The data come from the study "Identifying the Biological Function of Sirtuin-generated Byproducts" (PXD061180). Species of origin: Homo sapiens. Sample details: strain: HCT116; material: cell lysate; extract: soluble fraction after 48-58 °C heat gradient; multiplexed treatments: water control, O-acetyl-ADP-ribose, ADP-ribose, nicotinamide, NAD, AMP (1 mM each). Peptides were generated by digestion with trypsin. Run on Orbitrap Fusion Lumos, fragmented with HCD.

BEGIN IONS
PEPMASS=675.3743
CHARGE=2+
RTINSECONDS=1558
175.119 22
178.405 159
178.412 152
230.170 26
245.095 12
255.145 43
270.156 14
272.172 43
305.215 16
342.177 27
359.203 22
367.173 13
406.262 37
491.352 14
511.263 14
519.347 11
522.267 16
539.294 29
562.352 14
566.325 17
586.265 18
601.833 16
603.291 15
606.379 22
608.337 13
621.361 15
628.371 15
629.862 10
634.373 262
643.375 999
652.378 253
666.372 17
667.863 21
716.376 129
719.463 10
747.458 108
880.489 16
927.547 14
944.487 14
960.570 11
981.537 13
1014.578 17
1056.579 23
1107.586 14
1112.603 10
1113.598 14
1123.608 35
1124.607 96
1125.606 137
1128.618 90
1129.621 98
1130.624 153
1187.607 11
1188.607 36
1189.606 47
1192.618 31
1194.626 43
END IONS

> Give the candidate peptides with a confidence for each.
(tmtpro)-TIDLPM(ox)SPR (95%)

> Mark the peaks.
643.375 (parent-CH4SO 2+); 634.373 (b3); 652.378 (y6-CH4SO); 716.376 (y6); 747.458 (b4); 272.172 (y2); 255.145 (y2-NH3); 406.262 (b1); 539.294 (y5-CH4SO); 342.177 (y3-NH3); 606.379 (a3); 359.203 (y3); 175.119 (y1); 586.265 (y5-NH3); 1014.578 (b7-CH4SO); 666.372 (parent-H2O 2+); 880.489 (y8-CH4SO); 305.215 (tag ion); 603.291 (y5); 944.487 (y8); 491.352 (a2); 927.547 (b6-CH4SO); 519.347 (b2); 719.463 (a4)